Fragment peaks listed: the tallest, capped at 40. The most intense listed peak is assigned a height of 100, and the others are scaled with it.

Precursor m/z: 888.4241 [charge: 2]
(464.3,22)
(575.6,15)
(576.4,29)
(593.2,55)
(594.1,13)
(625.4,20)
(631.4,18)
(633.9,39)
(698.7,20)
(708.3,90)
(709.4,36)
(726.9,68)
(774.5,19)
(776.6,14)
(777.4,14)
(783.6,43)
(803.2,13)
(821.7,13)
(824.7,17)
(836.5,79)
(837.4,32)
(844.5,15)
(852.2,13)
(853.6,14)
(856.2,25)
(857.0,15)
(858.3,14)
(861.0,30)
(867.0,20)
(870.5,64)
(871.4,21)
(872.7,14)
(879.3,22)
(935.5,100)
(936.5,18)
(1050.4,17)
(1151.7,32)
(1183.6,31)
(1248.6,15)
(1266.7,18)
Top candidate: (-17.03)-QVLGEDTDVKDEAAFR
Assignment confidence: very strong
Modified residues: cyclisation to pyroglutamate on the N-terminus
Formula: C76H118N20O29
Matched intensity: 68%
Cleavages seen: 9 of 15
Order not shown by the fragments: Q1-V2, G4-E5, T7-D8, A13-R16
Marked peaks:
- y4, 464.3
- y5, 593.2
- y6, 708.3
- y7, 836.5
- y8, 935.5
- y10, 1151.7
- y11, 1266.7
- y11²⁺, 633.9
- y13²⁺, 726.9
- y14²⁺, 783.6
- b6, 625.4
- b11, 1183.6
- y11-H2O, 1248.6
- y14-H2O²⁺, 774.5
- y10²⁺ or y5-NH3, 576.4
- y9 or b10-H2O, 1050.4
- precursor-H2O²⁺, 879.3
- y5 13C, 594.1
- y6 13C, 709.4
- y7 13C, 837.4
- y8 13C, 936.5

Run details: The proteins had been digested by trypsin. Fragmentation was carried out by CID, with LTQ Orbitrap Velos as the instrument. Low-resolution MS/MS; allow 0.5 m/z on fragment masses.